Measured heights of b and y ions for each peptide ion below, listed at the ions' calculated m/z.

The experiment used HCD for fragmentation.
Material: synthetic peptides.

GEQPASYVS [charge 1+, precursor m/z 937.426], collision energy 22
315.130 8 b3+
412.183 2 b4+
455.214 3 y4+
483.220 12 b5+
570.252 20 b6+
623.304 87 y6+
733.315 58 b7+
751.362 12 y7+
832.384 100 b8+

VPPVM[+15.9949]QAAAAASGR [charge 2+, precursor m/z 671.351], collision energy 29
197.128 12 b2+
294.181 2 b3+
393.250 1 b4+
461.247 1 y5+
532.284 2 y6+
573.290 12 y12++
603.321 3 y7+
621.817 100 y13++
674.358 3 y8+
802.417 3 y9+
949.452 3 y10+
1048.520 1 y11+
1145.573 19 y12+

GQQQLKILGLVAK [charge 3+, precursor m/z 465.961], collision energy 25
147.113 5 y1+
186.087 29 b2+
218.150 8 y2+
300.708 5 y6++
314.146 4 b3+
317.218 5 y3+
342.195 4 b6++
357.250 3 y7++
398.737 1 b7++
421.297 12 y8++
430.302 4 y4+
455.279 3 b8++
477.839 9 y9++
487.324 52 y5+
541.868 11 y10++
555.289 10 b5+
600.408 33 y6+
605.898 100 y11++
683.383 5 b6+
713.492 15 y7+
796.468 14 b7+
841.587 3 y8+
954.671 2 y9+

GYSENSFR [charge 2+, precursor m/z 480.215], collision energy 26
175.119 5 y1+
221.092 17 b2+
308.124 5 b3+
322.187 3 y2+
370.172 4 y6++
409.219 8 y3+
451.704 2 y7++
523.262 28 y4+
652.305 20 y5+
739.337 100 y6+

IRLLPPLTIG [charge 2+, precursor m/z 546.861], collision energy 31
189.123 52 y2+
270.192 4 b2+
290.171 8 y3+
297.210 36 b5++
345.737 34 b6++
383.277 4 b3+
402.279 9 b7++
452.803 33 b8++
496.361 62 b4+
509.345 4 b9++
593.413 9 b5+
597.361 25 y6+
803.550 56 b7+
904.598 100 b8+

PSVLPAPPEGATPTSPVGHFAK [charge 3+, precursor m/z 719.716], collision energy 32
147.113 11 y1+
183.113 3 y3++
185.092 25 b2+
218.150 5 y2+
284.160 71 b3+
365.218 11 y3+
378.214 7 y7++
397.245 31 b4+
421.730 3 y8++
494.297 7 b5+
502.277 5 y4+
520.780 21 y10++
559.299 15 y5+
565.334 33 b6+
571.304 5 y11++
658.367 3 y6+
662.387 5 b7+
748.381 8 y15++
755.420 33 y7+
796.907 100 y16++
832.426 5 y17++
842.452 23 y8+
880.952 7 y18++
888.483 5 b9+
937.494 5 y19++
943.500 13 y9+
945.504 10 b10+
970.499 2 b20++
1016.541 11 b11+
1040.552 56 y10+
1117.589 7 b12+
1141.600 7 y11+
1269.659 5 y13+
1398.701 2 y14+
1495.754 8 y15+
1592.807 2 y16+

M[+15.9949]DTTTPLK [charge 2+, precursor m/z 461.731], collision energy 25
147.113 43 y1+
260.197 8 y2+
263.070 79 b2+
357.250 98 y3+
364.117 15 b3+
458.297 31 y4+
559.345 57 y5+
566.213 4 b5+
660.393 100 y6+
775.420 47 y7+

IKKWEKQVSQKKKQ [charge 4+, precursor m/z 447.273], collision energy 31
242.186 9 b2+
266.184 2 y4++
275.171 5 y2+
343.205 2 b5++
367.896 2 y9+++
403.266 8 y3+
423.264 1 y7++
515.635 80 y12+++
531.361 9 y4+
551.341 19 y9++
558.333 100 y13+++
685.403 4 b5+
708.902 12 y11++
772.949 22 y12++
1101.674 1 y9+

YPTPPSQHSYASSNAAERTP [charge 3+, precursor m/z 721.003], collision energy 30
261.123 25 b2+
362.171 25 b3+
454.717 6 b8++
498.233 6 b9++
845.411 12 y8+
851.893 25 y16++
900.419 100 y17++
932.443 19 y9+
950.943 25 y18++
1003.480 12 y10+
1166.544 6 y11+
1253.576 6 y12+

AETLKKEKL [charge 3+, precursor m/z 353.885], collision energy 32
132.102 30 y1+
201.087 39 b2+
260.197 41 y2+
302.135 6 b3+
323.218 14 y5++
379.760 27 y6++
389.239 26 y3+
430.284 34 y7++
494.806 11 y8++
517.334 66 y4+
645.429 100 y5+
758.513 20 y6+
859.561 3 y7+

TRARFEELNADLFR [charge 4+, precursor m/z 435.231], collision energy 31
175.119 23 y1+
218.139 3 y3++
322.187 47 y2+
373.196 1 b9+++
381.206 9 b6++
435.271 100 y3+
445.728 65 b7++
502.270 34 b8++
550.298 27 y4+
559.291 65 b9++
594.810 13 b10++
621.336 9 y5+
652.323 22 b11++
735.378 1 y6+